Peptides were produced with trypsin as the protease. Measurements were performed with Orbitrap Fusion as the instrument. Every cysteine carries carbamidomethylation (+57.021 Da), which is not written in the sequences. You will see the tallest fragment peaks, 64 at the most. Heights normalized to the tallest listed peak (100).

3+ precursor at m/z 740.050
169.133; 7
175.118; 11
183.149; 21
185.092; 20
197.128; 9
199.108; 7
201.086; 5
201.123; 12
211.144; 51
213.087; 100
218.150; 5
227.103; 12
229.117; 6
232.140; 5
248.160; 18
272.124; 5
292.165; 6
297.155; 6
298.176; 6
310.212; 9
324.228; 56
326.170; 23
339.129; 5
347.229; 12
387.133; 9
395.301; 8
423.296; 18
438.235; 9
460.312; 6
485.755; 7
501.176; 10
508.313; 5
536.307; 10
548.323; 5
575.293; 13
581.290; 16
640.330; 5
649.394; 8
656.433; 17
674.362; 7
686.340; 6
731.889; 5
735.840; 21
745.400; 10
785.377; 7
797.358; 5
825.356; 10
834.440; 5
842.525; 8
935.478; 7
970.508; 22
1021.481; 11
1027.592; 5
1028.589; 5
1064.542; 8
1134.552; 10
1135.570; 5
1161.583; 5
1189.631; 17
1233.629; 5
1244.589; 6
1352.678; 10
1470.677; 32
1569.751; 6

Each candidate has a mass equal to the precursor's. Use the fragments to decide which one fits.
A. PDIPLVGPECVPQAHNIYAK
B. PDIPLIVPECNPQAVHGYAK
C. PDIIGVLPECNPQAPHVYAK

Best fit: B
Matched b and y ions: 5 for A, 16 for B and 3 for C.

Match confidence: 99%
Labelled peaks: 218.150 is y2 +AK, 438.235 is y4 +GY, 575.293 is y5 +H, 674.362 is y6 +V, 745.400 is y7 +A, 970.508 is y9 +PQ, 485.755 is y9^2, 1244.589 is y11 +CN, 1470.677 is y13 +PE, 735.840 is y13^2, 1569.751 is y14 +V, 785.377 is y14^2, 213.087 is b2 +PD, 326.170 is b3 +I, 536.307 is b5 +PL, 649.394 is b6 +I, 201.123 is y2-17, 185.092 is a2, 298.176 is a3, 508.313 is a5, 169.133 is VP-28 internal, 183.149 is IP-28 internal, 197.128 is VP internal, 199.108 is PE-28 internal, 211.144 is IP internal, 227.103 is PE internal, 229.117 is DI internal, 297.155 is PQA internal, 310.212 is IVP internal, 324.228 is IPL internal, 387.133 is PEC internal, 423.296 is PLIV internal, 501.176 is PECN internal